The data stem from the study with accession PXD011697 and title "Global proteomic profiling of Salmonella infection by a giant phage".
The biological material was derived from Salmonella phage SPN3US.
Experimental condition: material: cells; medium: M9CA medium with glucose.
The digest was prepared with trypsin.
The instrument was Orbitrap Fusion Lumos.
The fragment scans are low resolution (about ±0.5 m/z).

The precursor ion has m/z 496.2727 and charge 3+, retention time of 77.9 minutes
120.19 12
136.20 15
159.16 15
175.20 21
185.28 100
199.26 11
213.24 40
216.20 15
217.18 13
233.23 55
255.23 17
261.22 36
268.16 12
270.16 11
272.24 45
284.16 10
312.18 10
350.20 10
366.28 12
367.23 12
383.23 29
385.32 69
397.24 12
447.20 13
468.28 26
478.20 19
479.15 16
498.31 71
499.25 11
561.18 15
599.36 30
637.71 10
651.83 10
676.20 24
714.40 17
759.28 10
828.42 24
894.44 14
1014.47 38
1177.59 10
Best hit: VIPYWNDTILPR (prob. 99%)
Modifications: none
Chemical formula: C71H107N17O18
Calculated monoisotopic mass: 1485.7980 Da
Intensity explained: 57%
Backbone bonds with an ion: 10 of 11
Neutral mass: 1485.796 Da
Order not fixed by the main ion series: V1-I2
Fragment ions: 175.20: y1, 272.24: y2, 385.32: y3, 498.31: y4, 599.36: y5, 714.40: y6, 828.42: y7, 1014.47: y8, 1177.59: y9, 637.71: y10 2+, 213.24: b2, 255.23: y2-NH3, 185.28: a2, 136.20: Y immonium, 159.16: W immonium, 499.25: y4 iso1